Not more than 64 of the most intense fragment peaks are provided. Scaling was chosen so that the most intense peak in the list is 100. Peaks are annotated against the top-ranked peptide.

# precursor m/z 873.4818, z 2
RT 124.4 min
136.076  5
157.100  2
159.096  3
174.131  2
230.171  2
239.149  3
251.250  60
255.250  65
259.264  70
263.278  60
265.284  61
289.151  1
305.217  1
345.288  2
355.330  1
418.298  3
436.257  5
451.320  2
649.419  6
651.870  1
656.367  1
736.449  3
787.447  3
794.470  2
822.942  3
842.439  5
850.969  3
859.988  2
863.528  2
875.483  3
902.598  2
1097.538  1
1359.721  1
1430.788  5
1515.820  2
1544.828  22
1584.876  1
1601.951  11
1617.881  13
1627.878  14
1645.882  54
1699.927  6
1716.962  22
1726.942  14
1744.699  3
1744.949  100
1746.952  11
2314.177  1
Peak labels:
m/z 451.320: y1 +K(+304.21)
m/z 649.419: y3 +PT
m/z 736.449: y4 +S
m/z 436.257: b1 +(+304.21)-M
m/z 1097.538: b7
Proposed peptides:
- (+304.21)-MPSFGWSPTK(+304.21) | probable
Chemical formula: C69[13C]14H126N14[15N]4O20S; Calculated mass: 1744.9468 Da; Error: +1.3 ppm; Backbone bonds with an ion: 4 of 9; Order taken from the database: P2-W6, P8-T9

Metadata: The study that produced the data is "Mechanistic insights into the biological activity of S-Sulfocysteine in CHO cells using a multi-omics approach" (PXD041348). Biological source: Cricetulus griseus. Recorded for this sample: run type: fraction series; strain: CHO-K1 GS; material: cells; extract: tryptic peptides, high pH reversed-phase fraction; fraction: fraction 4. The protein sample was treated with trypsin for digestion. Run on timsTOF Pro.